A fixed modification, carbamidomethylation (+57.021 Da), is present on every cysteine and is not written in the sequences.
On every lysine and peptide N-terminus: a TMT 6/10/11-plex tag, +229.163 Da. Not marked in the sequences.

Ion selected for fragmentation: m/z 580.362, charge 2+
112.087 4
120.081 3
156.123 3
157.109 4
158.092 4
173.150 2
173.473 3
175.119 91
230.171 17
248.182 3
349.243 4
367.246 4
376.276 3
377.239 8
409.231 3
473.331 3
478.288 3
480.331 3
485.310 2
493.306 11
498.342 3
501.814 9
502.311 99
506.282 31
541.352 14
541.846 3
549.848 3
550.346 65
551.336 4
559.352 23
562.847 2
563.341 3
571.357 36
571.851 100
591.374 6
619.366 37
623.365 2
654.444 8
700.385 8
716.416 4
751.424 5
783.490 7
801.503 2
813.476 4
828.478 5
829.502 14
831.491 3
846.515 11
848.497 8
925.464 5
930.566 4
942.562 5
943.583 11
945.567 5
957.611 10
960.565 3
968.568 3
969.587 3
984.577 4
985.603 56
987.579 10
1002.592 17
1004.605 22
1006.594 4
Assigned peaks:
| m/z | ion |
|---|---|
| 175.119 | y1 +R |
| 541.352 | y4 +PIR |
| 654.444 | y5 +I |
| 783.490 | y6 +E |
| 377.239 | b1 +F |
| 506.282 | b2 +E |
| 619.366 | b3 +I |
| 716.416 | b4 +P |
| 829.502 | b5 +I |
| 985.603 | b6 +R |
| 493.306 | b6 2+ |
| 157.109 | y1-H2O |
| 158.092 | y1-NH3 |
| 968.568 | b6-NH3 |
| 349.243 | a1 |
| 478.288 | a2 |
| 591.374 | a3 |
| 801.503 | a5 |
| 957.611 | a6 |
| 571.357 | parent-H2O 2+ |
| 571.851 | parent-NH3 2+ |
| 367.246 | internal PIR |
| 480.331 | internal IPIR |
| 112.087 | imm. R-NH3 |
| 120.081 | imm. F |
| 230.171 | cleaved tag |
Rank 1: FEIPIRR [confident]
PTMs: only the fixed ones
Matched intensity: 56%
Backbone bonds with an ion: 6 of 6
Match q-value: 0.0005
Precursor neutral mass: 1158.709 Da

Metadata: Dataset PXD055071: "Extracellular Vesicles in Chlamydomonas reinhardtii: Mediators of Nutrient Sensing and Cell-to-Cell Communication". The sample under study is from Chlamydomonas reinhardtii. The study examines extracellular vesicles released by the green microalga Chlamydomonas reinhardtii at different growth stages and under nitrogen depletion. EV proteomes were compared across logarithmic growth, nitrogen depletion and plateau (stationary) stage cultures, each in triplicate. The peptides come from proteins digested with trypsin. Precursors were fragmented using HCD; instrument: Orbitrap Fusion.